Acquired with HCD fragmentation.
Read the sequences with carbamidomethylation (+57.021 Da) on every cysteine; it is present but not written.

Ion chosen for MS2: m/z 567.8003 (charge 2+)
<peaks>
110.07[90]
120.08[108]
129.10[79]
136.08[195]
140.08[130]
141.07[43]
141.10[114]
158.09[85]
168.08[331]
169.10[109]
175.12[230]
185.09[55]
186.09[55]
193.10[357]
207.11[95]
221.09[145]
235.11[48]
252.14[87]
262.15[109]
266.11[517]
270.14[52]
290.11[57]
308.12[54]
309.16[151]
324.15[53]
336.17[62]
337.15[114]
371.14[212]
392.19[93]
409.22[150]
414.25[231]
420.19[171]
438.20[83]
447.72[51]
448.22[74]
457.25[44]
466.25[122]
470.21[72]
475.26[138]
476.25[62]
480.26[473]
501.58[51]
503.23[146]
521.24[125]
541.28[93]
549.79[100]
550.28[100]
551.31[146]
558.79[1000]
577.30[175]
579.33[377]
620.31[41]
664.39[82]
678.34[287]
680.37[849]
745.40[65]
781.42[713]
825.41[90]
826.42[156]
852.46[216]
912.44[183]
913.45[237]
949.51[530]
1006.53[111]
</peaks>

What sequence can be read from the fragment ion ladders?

Taking the precursor at m/z 567.8003 with its charge of 2+, we get a neutral mass of 1133.586 Da.

y series (read from the C-terminus; start 19.018, water plus a proton):
y1 175.12: +156.10 = R
y2 262.15: +87.03 = S
y3 409.22: +147.07 = F
y4 480.26: +71.04 = A
y5 579.33: +99.07 = V
y6 680.37: +101.04 = T
y7 781.42: +101.05 = T
y8 852.46: +71.04 = A
y9 949.51: +97.05 = P
y10 1006.53: +57.02 = G
Going from the last y ion to the whole peptide (MH+): 128.06 = Q

The peptide comes out as QGPATTVAFSR, calculated mass 1133.583 Da.

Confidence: very strong, 99%
Annotation:
- prec-H2O++, 558.79
- y6, 680.37
- y7, 781.42
- y9, 949.51
- b3-NH3, 266.11
- y4, 480.26
- y5, 579.33
- b2-H2O, 168.08
- y1, 175.12
- y8, 852.46
- y3, 409.22
- y9++, 475.26
- y9-H2O++, 466.25
- int(PA-CO), 141.10
- b4-NH3, 337.15
- y10, 1006.53
- int(PA), 169.10
- y2, 262.15
- imm. F, 120.08
- int(FS-CO), 207.11
- y3-NH3, 392.19
- int(PAT-H2O), 252.14
- a2, 158.09
- b5-NH3, 438.20
- b4-H2O, 336.17
- b2, 186.09
- int(PAT), 270.14
- int(FS), 235.11